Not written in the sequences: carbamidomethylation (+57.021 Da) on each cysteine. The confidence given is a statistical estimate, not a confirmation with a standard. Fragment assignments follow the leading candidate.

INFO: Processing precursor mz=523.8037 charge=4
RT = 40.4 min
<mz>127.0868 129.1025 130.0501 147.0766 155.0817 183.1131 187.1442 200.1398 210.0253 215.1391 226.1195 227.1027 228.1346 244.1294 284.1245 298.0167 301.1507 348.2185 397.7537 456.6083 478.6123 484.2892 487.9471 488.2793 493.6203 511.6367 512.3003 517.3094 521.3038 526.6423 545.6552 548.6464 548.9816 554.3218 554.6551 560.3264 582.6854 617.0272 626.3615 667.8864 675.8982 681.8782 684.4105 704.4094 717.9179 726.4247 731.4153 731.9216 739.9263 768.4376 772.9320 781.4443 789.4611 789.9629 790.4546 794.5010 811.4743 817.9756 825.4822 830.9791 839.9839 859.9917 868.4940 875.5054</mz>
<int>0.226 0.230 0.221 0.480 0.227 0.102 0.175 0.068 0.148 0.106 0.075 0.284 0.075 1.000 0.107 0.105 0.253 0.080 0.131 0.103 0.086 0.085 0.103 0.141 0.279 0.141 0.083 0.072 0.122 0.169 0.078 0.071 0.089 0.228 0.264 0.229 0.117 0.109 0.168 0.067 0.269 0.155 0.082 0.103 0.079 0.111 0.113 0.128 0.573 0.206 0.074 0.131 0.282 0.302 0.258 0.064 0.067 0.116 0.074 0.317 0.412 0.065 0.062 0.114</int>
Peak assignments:
147.0766	y(1)+
244.1294	y(2)+
301.1507	y(3)+
348.2185	b(6)++
794.5010	b(7)+
397.7537	b(7)++
626.3615	b(11)++
675.8982	b(12)++
739.9263	b(13)++
493.6203	b(13)+++
789.4611	b(14)++
526.6423	b(14)+++
839.9839	b(15)++
560.3264	b(15)+++
617.0272	b(17)+++
130.0501	y(1)-NH3+
226.1195	y(2)-H2O+
227.1027	y(2)-NH3+
284.1245	y(3)-NH3+
875.5054	y(16)-H2O++
731.4153	b(13)-NH3++
830.9791	b(15)-H2O++
127.0868	internal-GP-CO
155.0817	internal-GP
187.1442	internal-TL-CO
200.1398	internal-AK
215.1391	internal-TL
228.1346	internal-VQ
731.9216	b(13)-NH3++ M+1
789.9629	b(14)++ M+1
Proposed sequence: APRKNKVAKEEVQVTLGPQ
P(correct): 99%
Modified residues: none; Elemental formula: C91H158N28O28; Precursor mass error: +2.7 ppm; Bond coverage: 10 of 18; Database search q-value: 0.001; Protein match: 40S ribosomal protein S14 (LOC113500782, A0A7E5WBC0); Protein's organism: Trichoplusia ni

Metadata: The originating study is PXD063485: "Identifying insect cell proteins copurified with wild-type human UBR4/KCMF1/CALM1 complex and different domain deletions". Sample source (organism): Trichoplusia ni. Sample details: strain: High Five cells; material: purified recombinant human UBR4/KCMF1/CALM1 complex with copurified insect proteins; extract: HisTrap affinity and size-exclusion purification. Digestion enzyme: Asp-N. Spectra were recorded on Orbitrap Exploris 480 using HCD fragmentation.